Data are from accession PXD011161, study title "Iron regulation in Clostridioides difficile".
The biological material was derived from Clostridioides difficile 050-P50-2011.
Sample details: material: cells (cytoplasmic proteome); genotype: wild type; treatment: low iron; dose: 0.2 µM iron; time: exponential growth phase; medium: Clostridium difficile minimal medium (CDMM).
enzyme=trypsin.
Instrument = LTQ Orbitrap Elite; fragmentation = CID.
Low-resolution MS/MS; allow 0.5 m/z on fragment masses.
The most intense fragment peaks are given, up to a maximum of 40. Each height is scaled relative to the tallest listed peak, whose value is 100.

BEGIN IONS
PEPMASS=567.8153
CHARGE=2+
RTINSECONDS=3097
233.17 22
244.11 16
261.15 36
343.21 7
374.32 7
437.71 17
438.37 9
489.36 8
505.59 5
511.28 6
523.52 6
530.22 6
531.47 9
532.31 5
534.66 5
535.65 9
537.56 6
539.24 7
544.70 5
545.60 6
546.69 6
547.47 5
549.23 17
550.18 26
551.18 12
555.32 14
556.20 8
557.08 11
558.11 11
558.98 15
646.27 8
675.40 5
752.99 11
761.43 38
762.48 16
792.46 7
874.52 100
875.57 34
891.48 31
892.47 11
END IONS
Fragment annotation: 244.11 [y2 +PK] | 343.21 [y3 +V] | 646.27 [y6 +GM(+15.99)V] | 761.43 [y7 +N(+0.98)] | 874.52 [y8 +I] | 437.71 [y8++] | 511.28 [y9++ +F] | 261.15 [b2 +IF] | 374.32 [b3 +I] | 489.36 [b4 +N(+0.98)] | 792.46 [b7 +GM(+15.99)V] | 891.48 [b8 +V] | 675.40 [b6-H2O] | 233.17 [a2] | 558.98 [precursor-H2O++] | 762.48 [y7 isotope] | 875.57 [y8 isotope] | 892.47 [b8 isotope]
Peptide: IFIN(+0.98)GM(+15.99)VVPK
Posterior probability: 99%
Calculated monoisotopic mass: 1133.6155 Da; Error: +0.5 ppm; Cleavages seen: 6 of 9; Observed mass: 1133.616 Da; Stretches of unproven order: G5-V7, P9-K10